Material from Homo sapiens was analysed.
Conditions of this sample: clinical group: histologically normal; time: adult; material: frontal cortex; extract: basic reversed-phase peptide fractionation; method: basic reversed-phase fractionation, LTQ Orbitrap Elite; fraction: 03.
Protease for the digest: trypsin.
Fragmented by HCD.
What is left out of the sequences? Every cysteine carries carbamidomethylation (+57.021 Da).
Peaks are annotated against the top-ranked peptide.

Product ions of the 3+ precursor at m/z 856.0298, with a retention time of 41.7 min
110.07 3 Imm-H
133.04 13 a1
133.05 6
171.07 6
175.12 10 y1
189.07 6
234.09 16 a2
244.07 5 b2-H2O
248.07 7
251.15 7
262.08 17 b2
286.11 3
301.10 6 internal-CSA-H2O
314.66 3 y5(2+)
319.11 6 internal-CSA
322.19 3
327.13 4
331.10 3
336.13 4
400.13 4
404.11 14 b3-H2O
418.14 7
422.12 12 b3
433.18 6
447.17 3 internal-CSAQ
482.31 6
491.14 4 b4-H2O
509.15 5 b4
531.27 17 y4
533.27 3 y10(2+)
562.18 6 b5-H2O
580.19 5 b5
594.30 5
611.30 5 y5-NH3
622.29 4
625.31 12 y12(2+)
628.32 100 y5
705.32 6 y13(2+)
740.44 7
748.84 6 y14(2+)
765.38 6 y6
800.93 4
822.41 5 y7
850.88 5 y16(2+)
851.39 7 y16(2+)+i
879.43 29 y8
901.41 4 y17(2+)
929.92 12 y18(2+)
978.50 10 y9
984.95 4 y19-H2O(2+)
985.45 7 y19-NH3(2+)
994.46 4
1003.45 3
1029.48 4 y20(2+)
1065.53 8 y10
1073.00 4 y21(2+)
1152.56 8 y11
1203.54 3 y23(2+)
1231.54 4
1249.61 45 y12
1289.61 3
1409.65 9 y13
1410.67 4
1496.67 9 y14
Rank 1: CTCSAQGTGFSCPSSVGGHPPQMR
Conf.: near certain
Could also be: none close
Formula: C102H160N34O36S4 | Precursor error: +2.3 ppm | Explained intensity: 80% | Protein match: ATP-binding cassette sub-family A member 2 (ABCA2, Q9BZC7) | Organism: Homo sapiens | Order not fixed by the main ion series: G9-F10, P21-M23